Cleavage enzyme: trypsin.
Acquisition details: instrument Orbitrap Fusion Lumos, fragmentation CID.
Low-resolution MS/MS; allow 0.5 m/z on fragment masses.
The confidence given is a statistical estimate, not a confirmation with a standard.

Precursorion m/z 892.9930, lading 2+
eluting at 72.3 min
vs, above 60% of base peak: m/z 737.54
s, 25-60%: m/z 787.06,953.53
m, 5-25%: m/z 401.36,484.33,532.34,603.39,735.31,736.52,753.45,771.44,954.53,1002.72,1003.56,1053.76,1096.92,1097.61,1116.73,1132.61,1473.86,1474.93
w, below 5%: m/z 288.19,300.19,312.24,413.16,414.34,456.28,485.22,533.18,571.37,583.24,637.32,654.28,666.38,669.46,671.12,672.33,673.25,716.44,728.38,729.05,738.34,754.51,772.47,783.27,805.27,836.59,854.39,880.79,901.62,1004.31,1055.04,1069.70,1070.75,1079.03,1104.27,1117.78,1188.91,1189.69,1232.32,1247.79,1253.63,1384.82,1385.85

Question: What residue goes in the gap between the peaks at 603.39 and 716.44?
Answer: The spacing of 113.05 matches leucine or isoleucine (L/I), whose residue mass is 113.08.

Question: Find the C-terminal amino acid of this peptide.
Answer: The residue is arginine (R).

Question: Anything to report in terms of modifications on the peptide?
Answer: No.

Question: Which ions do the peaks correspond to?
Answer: 288.19 -> y2, 312.24 -> b3, 401.36 -> y3, 532.34 -> y4, 533.18 -> y4 iso1, 603.39 -> y5, 669.46 -> b6, 716.44 -> y6, 737.54 -> y13^2, 783.27 -> b7, 787.06 -> y14^2, 901.62 -> y8, 1002.72 -> y9, 1003.56 -> y9 iso1, 1069.70 -> b10, 1116.73 -> y10, 1117.78 -> y10 iso1, 1247.79 -> y11, 1253.63 -> b12, 1384.82 -> b13, 1385.85 -> b13 iso1, 1473.86 -> y13, 1474.93 -> y13 iso1

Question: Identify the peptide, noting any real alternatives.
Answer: VIVPEMNTGQLAMLLR
Certainty: very strong

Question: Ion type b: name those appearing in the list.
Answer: b3, b6, b7, b10, b12 and b13.